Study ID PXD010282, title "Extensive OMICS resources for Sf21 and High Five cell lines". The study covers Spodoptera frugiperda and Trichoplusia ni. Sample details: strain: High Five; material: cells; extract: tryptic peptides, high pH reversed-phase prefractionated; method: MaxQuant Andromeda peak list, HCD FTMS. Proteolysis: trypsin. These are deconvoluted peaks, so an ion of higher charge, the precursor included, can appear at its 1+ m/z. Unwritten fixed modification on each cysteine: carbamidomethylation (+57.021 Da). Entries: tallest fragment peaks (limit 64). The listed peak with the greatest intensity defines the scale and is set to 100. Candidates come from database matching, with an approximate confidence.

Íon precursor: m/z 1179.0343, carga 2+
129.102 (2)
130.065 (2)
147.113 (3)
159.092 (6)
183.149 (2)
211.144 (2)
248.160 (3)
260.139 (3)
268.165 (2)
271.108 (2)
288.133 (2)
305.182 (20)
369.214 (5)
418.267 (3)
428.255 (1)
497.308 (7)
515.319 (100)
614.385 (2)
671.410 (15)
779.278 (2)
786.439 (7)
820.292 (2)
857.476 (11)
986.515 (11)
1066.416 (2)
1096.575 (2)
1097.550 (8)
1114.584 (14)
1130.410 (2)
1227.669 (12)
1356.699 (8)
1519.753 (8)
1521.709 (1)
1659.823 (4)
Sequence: WTSDGSGM[Oxidation]YEIQEADGVPIGTK
How sure: secure
Runners-up: none found
Formula: C101H153N25O38S
Calculated monoisotopic mass: 2356.0529 Da
Precursor mass error: +0.5 ppm
Explained intensity: 97%
Cleavages seen: 15 of 21
Species: Trichoplusia ni
Observed mass: 2356.054 Da
Ion assignments:
y5	515.319
y3	305.182
y7	671.410
y11	1114.584
y12	1227.669
y9	857.476
y10	986.515
y13	1356.699
y14	1519.753
y11-NH3	1097.550
y5-H2O	497.308
y8	786.439
imm W	159.092
internal PIGT	369.214
y16-CH4SO	1659.823
y1	147.113
y4	418.267
a2	260.139
y2	248.160
b2	288.133
y6	614.385
internal PIG	268.165
internal PI-CO	183.149
b10-CH4SO	1066.416
y11-H2O	1096.575
b8-H2O	820.292
y1-H2O	129.102
internal PI	211.144
b10	1130.410